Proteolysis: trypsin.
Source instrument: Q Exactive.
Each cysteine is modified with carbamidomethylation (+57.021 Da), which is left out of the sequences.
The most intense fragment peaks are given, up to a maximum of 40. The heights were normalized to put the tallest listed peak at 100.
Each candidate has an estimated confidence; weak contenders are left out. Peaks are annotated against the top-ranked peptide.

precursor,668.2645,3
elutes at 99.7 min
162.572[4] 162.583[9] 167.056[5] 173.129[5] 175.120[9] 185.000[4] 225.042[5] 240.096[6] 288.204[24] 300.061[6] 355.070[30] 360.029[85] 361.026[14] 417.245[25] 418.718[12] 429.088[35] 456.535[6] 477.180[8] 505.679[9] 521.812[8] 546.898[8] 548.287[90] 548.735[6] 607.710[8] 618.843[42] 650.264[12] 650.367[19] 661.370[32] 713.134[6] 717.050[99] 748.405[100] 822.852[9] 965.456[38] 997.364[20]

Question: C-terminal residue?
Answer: That is arginine (R).

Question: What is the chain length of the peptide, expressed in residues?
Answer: Residues: 17.

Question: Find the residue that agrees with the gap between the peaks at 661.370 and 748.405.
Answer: Observed 87.035, residue mass 87.032, matched to serine (S).

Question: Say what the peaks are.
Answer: [(175.12, "y1 +R"), (288.20, "y2 +L"), (417.25, "y3 +E"), (548.29, "y4 +M"), (661.37, "y5 +L"), (748.41, "y6 +S"), (965.46, "y8 +GC")]

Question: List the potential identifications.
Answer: NDS(ph)NHEGGFGCSLMELR (99%)

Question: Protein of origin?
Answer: Calcium-transporting ATPase (LOC113068134, A0A6P6MIH6, Carassius auratus), residues 16 to 32 (shared; other genes: 1).